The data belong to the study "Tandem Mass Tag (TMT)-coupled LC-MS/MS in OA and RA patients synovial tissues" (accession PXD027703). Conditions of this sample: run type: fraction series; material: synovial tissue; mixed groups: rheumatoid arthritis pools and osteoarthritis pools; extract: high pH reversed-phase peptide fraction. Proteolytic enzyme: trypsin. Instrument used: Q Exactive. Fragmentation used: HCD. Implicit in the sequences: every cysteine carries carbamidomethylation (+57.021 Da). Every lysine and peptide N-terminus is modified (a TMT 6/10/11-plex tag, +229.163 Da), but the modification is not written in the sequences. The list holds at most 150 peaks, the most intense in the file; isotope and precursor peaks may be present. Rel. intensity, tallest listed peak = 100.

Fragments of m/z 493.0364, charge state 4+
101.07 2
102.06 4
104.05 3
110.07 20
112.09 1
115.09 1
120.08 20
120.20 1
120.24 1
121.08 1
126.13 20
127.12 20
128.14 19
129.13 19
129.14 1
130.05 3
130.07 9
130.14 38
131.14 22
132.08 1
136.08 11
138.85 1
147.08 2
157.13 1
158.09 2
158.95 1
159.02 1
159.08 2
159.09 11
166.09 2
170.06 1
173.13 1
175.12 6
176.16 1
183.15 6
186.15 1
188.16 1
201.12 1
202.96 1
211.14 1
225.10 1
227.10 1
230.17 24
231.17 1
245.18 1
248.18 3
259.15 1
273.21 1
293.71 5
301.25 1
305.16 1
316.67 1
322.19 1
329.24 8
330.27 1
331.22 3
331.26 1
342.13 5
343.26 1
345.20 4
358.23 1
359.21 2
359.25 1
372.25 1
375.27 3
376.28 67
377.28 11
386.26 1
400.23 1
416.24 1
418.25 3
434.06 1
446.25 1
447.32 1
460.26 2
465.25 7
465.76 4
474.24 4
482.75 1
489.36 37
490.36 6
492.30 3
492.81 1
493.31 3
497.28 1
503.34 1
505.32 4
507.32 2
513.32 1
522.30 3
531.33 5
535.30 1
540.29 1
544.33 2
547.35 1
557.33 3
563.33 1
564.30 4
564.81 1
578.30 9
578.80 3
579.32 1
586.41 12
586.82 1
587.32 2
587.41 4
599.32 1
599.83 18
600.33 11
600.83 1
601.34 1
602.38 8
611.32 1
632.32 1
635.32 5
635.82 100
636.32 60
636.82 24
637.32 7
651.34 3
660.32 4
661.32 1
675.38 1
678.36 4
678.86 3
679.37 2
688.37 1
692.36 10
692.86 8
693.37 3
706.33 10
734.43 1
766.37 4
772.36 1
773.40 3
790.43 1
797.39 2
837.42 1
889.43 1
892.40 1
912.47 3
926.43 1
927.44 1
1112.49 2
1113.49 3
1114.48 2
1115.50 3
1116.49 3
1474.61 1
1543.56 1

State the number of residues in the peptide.
The peptide has 12 residues.

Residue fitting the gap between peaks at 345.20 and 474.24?
The distance between the peaks is 129.04, which fits the residue mass of glutamate (E), 129.04.

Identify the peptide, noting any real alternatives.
{"DEWLRPEDLPIK": 0.99}

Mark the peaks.
E immonium at 102.06, R-NH3 immonium at 112.09, reporter at 126.13, reporter at 127.12, reporter at 128.14, reporter at 129.13, reporter at 129.14, reporter at 130.14, reporter at 131.14, W immonium at 159.09, internal-LP-CO at 183.15, internal-LP at 211.14, internal-PE at 227.10, tag ion at 230.17, tag ion iso1 at 231.17, y2++ at 245.18, y3++ at 293.71, internal-PED at 342.13, b1+ at 345.20, y1-NH3+ at 359.25, y1+ at 376.28, y1+ iso1 at 377.28, a2+ at 446.25, b5++ at 465.25, b5++ iso1 at 465.76, b2+ at 474.24, y2+ at 489.36, y2+ iso1 at 490.36, b7++ at 578.30, b7++ iso1 at 578.80, y3+ at 586.41, y3+ iso1 at 587.41, a3+ at 632.32, b8++ at 635.82, b8++ iso1 at 636.32, b8++ iso2 at 636.82, b8++ iso3 at 637.32, b3+ at 660.32, b3+ iso1 at 661.32, b9++ at 692.36, b9++ iso1 at 692.86, b9++ iso2 at 693.37, b4+ at 773.40, b5-NH3+ at 912.47

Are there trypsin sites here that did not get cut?
None.

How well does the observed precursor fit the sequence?
Referenced to the computed m/z of 493.0344, the error is +4.0 ppm.